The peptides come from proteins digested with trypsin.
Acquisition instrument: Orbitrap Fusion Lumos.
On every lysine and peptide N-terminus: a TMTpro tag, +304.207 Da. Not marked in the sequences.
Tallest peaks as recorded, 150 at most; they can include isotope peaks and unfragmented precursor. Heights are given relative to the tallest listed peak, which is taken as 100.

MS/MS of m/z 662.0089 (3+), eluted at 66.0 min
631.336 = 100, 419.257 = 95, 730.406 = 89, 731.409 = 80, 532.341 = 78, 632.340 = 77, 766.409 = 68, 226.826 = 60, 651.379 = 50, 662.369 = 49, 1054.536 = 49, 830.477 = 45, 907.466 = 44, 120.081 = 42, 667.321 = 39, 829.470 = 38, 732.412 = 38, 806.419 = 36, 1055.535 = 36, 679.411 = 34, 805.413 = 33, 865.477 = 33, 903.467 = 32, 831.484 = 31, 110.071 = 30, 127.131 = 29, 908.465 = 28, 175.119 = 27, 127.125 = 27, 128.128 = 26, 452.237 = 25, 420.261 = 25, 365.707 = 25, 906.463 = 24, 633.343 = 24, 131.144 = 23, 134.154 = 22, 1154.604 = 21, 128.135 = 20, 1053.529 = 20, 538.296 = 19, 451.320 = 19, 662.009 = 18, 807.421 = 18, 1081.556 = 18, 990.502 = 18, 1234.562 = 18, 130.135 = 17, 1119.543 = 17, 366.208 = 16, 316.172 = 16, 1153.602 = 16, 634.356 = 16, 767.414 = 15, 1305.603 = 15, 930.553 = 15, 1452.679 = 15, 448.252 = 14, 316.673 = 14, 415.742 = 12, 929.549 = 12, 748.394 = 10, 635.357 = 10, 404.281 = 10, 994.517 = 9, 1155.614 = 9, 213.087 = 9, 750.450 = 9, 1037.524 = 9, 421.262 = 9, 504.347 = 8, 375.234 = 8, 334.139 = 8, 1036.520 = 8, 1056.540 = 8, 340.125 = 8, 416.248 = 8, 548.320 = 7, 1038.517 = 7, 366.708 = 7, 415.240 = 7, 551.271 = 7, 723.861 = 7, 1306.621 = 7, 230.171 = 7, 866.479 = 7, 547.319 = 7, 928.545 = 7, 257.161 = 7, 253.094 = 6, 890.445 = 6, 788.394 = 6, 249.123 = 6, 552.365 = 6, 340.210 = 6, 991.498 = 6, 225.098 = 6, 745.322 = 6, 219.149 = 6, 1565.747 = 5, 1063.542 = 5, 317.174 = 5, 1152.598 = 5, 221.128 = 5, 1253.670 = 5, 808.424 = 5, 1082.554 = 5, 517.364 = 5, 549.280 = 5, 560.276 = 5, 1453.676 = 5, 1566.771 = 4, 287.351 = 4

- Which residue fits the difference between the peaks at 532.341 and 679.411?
  Between the peaks lies a gap of 147.070, matching phenylalanine (F), for which the residue mass is 147.068.

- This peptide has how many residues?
  Number of residues: 14.

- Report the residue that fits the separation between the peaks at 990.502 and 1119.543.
  A difference of 129.041 is observed; it matches glutamate (E), residue mass 129.043.

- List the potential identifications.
  NIFADESHDIYTVR
ID confidence: 99%
Runners-up: none close

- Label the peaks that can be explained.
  [(175.12, "y1"), (375.23, "y3"), (538.30, "y4"), (651.38, "y5"), (766.41, "y6"), (903.47, "y7"), (452.24, "y7^2"), (990.50, "y8"), (1119.54, "y9"), (560.28, "y9^2"), (1234.56, "y10"), (1305.60, "y11"), (1452.68, "y12"), (1565.75, "y13"), (419.26, "b1"), (532.34, "b2"), (679.41, "b3"), (750.45, "b4"), (865.48, "b5"), (994.52, "b6"), (1081.56, "b7"), (667.32, "b9^2"), (723.86, "b10^2"), (257.16, "y2-17"), (634.36, "y5-17"), (748.39, "y6-18"), (551.27, "y9-18^2"), (1063.54, "b7-18"), (504.35, "a2"), (662.01, "prec^3"), (225.10, "internal SH"), (253.09, "internal HD"), (334.14, "internal FAD"), (340.13, "internal SHD"), (110.07, "imm. H"), (120.08, "imm. F"), (127.13, "tag reporter"), (127.13, "tag reporter"), (128.13, "tag reporter"), (128.14, "tag reporter"), (130.14, "tag reporter"), (131.14, "tag reporter"), (134.15, "tag reporter"), (420.26, "b1 13C"), (421.26, "b1 13C2"), (635.36, "y5-17 13C"), (767.41, "y6 13C"), (866.48, "b5 13C"), (991.50, "y8 13C"), (1082.55, "b7 13C"), (1453.68, "y12 13C")]
Probably mixed in: NPDVVVFTGNSVSSVR (3+), giving y4 448.25, y5 547.32, b3 631.34, b4 730.41, y8 805.41, b5 829.47, y9 906.46, b6 928.55, y10 1053.53, y11 1152.60